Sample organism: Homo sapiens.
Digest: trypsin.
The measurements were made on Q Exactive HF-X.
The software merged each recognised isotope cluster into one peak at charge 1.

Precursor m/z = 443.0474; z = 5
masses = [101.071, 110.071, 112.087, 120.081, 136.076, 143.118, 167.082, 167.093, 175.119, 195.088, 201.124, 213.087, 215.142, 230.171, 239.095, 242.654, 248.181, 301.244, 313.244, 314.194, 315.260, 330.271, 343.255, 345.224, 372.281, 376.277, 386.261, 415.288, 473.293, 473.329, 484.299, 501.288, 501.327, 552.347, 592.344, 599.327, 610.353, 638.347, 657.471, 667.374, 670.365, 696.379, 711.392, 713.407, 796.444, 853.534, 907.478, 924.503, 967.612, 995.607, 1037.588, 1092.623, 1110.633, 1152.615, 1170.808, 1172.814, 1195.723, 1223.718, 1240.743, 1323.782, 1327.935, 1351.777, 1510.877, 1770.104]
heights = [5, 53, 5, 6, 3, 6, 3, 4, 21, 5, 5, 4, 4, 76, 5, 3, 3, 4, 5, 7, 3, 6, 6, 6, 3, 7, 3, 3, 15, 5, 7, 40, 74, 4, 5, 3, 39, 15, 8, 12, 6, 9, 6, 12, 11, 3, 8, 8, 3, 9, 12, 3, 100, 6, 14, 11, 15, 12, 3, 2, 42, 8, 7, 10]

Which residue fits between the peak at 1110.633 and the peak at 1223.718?
The interval measures 113.085 and matches leucine or isoleucine (L/I), residue mass 113.084.

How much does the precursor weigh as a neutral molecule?
2210.201 Da, calculated as (m/z − 1.00728) × 5.

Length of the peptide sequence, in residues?
The peptide is 15 residues long.

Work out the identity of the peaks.
y1 +R = 175.119 | y4 +GIR = 501.327 | y6 +PD = 713.407 | b3 +[+229.1629]-VDG = 501.288 | b4 +H = 638.347 | b5 +K[+229.1629] = 995.607 | b6 +D = 1110.633 | b7 +I = 1223.718 | b8 +Q = 1351.777 | y2-NH3 = 314.194 | y4-NH3 = 484.299 | y4-NH3^2 = 242.654 | y5-NH3 = 599.327 | y6-NH3 = 696.379 | y7-CH4SO = 796.444 | y8-CH4SO = 924.503 | y9-CH4SO = 1037.588 | y10-CH4SO = 1152.615 | b6-H2O = 1092.623 | a1 = 301.244 | a3 = 473.293 | a4 = 610.353 | a5 = 967.612 | a7 = 1195.723 | a8 = 1323.782 | internal GH-CO = 167.093 | internal GH = 195.088 | internal PD = 213.087 | internal GHK[+229.1629] = 552.347 | internal DGHK[+229.1629] = 667.374 | imm. Q = 101.071 | imm. H = 110.071 | imm. R-NH3 = 112.087 | whole tag = 230.171

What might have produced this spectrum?
[+229.1629]-VDGHK[+229.1629]DIQM[+15.9949]PDGIRR
Estimated probability: 0.98

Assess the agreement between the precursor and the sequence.
The calculated value is m/z 443.0472, and the resulting error is +0.5 ppm.